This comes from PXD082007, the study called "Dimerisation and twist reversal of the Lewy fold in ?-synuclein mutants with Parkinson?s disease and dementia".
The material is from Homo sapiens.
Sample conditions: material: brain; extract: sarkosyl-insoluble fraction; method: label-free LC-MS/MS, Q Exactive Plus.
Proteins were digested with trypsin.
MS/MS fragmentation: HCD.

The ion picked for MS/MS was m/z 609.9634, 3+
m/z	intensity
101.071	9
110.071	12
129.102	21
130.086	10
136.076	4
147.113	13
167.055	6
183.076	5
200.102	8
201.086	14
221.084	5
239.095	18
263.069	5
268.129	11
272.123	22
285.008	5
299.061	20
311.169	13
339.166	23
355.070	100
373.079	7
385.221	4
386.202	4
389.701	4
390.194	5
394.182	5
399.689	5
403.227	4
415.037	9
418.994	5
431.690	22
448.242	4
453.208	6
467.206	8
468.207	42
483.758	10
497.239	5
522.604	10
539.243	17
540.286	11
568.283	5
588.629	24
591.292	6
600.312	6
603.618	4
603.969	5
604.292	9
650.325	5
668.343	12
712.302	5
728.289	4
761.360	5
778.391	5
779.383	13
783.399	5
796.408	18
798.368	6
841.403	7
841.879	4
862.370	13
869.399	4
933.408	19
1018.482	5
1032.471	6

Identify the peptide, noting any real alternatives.
M(+15.99)DTRVQDAVQQHQQK
Match probability: 99%
Runners-up: none

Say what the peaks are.
588.63 [precursor-CH4SO+++]; 431.69 [b7++]; 129.10 [y1-H2O]; 933.41 [b8]; 796.41 [y6]; 779.38 [y6-NH3]; 147.11 [y1]; 862.37 [b7]; 110.07 [immonium H]; 668.34 [y5]; 540.29 [y4]; 522.60 [y13+++]; 130.09 [y1-NH3]; 483.76 [y8++]; 604.29 [precursor-NH3+++]; 101.07 [immonium Q]; 467.21 [b8++]; 841.40 [b14++]; 798.37 [b7-CH4SO]; 1032.47 [b9]; 263.07 [b2]; 603.97 [precursor-H2O+++]; 783.40 [y13++]; 394.18 [internal QQH]; 390.19 [y6-NH3++]; 403.23 [y3]; 386.20 [y3-NH3]; 448.24 [y7++]; 385.22 [y3-H2O]